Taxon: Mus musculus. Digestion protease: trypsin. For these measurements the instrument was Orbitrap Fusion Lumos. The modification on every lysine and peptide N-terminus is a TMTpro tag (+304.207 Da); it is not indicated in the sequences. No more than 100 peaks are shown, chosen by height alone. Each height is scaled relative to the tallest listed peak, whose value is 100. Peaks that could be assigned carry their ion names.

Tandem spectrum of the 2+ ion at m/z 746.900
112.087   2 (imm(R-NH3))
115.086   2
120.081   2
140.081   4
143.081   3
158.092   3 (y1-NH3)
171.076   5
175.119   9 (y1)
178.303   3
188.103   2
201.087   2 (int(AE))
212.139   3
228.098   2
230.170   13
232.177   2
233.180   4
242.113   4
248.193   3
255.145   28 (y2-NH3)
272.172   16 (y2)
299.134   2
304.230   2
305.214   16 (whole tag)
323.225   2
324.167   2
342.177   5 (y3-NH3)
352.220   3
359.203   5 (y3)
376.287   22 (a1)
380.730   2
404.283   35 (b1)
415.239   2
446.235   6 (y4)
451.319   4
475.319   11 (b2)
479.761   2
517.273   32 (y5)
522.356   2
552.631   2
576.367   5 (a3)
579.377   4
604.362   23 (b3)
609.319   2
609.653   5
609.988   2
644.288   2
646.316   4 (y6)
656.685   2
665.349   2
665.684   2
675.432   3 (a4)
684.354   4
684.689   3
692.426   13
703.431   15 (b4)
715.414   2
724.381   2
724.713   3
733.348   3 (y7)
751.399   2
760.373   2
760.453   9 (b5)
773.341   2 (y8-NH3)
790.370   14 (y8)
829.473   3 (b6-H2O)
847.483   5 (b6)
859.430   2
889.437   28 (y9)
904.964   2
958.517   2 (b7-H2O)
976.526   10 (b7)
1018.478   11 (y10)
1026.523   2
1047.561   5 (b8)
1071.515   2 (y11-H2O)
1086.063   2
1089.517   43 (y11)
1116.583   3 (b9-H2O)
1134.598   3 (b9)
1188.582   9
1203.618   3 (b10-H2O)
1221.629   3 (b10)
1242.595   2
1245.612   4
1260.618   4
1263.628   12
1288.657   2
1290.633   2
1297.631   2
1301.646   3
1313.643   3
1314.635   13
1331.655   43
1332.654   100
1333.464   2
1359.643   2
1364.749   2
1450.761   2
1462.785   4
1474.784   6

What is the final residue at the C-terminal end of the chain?
Arginine [R].

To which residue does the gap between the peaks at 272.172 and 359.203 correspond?
They sit 87.031 apart, and that matches serine (S) (residue mass 87.032).

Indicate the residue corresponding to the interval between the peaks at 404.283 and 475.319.
The gap equals 71.036 and corresponds to alanine (A), which has a residue mass of 71.037.

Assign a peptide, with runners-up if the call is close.
VAEVGSEASSPR, probability 99%

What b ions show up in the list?
b1, b2, b3, b4, b5, b6, b7, b8, b9 and b10.

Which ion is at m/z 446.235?
The peak at m/z 446.235 is the ion y4, which here means the last 4 residues (SSPR), charge 1+.

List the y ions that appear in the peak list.
y1, y2, y3, y4, y5, y6, y7, y8, y9, y10 and y11.

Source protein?
Docking protein 2 (Dok2, O70469), residues 71 to 82.